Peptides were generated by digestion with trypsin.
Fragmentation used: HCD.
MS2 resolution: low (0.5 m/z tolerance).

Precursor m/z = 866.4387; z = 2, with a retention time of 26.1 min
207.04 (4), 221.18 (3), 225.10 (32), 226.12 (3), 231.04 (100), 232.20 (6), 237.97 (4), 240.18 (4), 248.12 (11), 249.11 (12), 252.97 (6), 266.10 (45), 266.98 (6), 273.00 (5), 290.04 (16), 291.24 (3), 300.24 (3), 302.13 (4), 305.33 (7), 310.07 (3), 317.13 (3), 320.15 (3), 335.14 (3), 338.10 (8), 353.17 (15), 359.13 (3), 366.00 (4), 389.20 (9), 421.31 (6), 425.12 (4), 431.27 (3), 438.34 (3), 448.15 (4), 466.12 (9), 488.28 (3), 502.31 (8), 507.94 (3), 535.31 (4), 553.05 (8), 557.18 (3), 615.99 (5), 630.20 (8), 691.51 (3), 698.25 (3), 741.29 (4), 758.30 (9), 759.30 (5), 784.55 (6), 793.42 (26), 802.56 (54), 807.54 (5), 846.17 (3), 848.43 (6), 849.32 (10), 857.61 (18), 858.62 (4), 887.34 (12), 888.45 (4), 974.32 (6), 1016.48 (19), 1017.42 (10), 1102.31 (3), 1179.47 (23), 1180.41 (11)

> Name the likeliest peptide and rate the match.
KHSLSYEEQQLVDR
ID confidence: 99%
Competing matches: none

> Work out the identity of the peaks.
290.04 = y2, 389.20 = y3, 502.31 = y4, 630.20 = y5, 758.30 = y6, 887.34 = y7, 1016.48 = y8, 1179.47 = y9, 802.56 = y13^2+, 266.10 = b2, 353.17 = b3, 466.12 = b4, 553.05 = b5, 974.32 = b8, 1102.31 = b9, 273.00 = y2-NH3, 741.29 = y6-NH3, 793.42 = y13-H2O^2+, 248.12 = b2-H2O, 249.11 = b2-NH3, 335.14 = b3-H2O, 448.15 = b4-H2O, 535.31 = b5-H2O, 698.25 = b6-H2O, 237.97 = a2, 857.61 = parent-H2O^2+, 759.30 = y6 isotope, 888.45 = y7 isotope, 1017.42 = y8 isotope, 1180.41 = y9 isotope

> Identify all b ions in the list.
b2, b3, b4, b5, b8 and b9.

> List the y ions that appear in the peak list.
y2, y3, y4, y5, y6, y7, y8, y9 and y13.